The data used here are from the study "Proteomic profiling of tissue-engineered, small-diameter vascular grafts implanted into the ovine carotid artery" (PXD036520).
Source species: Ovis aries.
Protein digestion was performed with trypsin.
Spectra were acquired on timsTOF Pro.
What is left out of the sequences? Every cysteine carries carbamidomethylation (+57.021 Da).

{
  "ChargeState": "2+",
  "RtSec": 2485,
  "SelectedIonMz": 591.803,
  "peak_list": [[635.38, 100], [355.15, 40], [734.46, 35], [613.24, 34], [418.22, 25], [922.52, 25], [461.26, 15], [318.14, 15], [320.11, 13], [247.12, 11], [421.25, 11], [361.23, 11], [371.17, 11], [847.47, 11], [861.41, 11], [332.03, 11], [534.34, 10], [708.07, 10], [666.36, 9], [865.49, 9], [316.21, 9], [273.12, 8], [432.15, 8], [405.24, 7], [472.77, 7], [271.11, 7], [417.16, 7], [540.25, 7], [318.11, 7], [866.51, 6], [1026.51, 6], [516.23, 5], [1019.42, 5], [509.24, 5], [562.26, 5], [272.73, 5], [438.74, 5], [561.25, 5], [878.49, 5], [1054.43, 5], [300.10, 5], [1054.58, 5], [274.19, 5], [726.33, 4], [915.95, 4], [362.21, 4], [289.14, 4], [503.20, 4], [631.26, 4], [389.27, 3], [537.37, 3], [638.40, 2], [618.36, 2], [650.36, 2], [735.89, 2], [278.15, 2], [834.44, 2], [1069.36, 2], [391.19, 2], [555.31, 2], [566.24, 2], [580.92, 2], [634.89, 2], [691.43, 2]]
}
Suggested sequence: EMGMVTIFVR [0.99]
Modified residues: none | Formula: C52H87N13O14S2 | Monoisotopic mass: 1181.5937 Da | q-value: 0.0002 | Neutral mass: 1181.591 Da
Labelled peaks: 274.19 is y2, 421.25 is y3, 534.34 is y4, 635.38 is y5, 734.46 is y6, 865.49 is y7, 922.52 is y8, 318.11 is b3, 618.36 is y5-NH3, 847.47 is y7-H2O, 300.10 is b3-H2O, 631.26 is b6-H2O, 320.11 is int. MGM, 362.21 is int. TIF